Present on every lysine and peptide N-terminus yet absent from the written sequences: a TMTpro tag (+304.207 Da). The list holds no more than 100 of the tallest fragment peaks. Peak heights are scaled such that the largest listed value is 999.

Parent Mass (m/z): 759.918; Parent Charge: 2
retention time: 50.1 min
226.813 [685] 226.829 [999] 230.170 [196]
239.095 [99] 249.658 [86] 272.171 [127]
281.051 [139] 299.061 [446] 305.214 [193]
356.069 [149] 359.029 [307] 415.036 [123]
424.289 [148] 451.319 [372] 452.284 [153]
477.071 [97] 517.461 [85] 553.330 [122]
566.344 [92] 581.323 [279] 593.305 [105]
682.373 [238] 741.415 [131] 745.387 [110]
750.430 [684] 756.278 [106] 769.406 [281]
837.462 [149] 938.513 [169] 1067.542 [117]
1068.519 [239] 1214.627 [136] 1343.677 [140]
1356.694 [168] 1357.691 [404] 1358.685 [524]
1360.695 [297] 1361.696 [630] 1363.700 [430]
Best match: FETSPSDK (very strong)
Elemental formula: C55[13C]14H109N11[15N]4O22
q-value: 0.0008
Stretches of unproven order: P5-S6
Labelled peaks: 451.32 (y1) | 566.34 (y2) | 750.43 (y4) | 837.46 (y5) | 938.51 (y6) | 1067.54 (y7) | 452.28 (b1) | 581.32 (b2) | 682.37 (b3) | 769.41 (b4) | 1068.52 (b7) | 424.29 (a1) | 553.33 (a2) | 305.21 (tag ion)

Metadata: The protein sample was treated with trypsin for digestion. Mass spectrometer used: Orbitrap Fusion Lumos.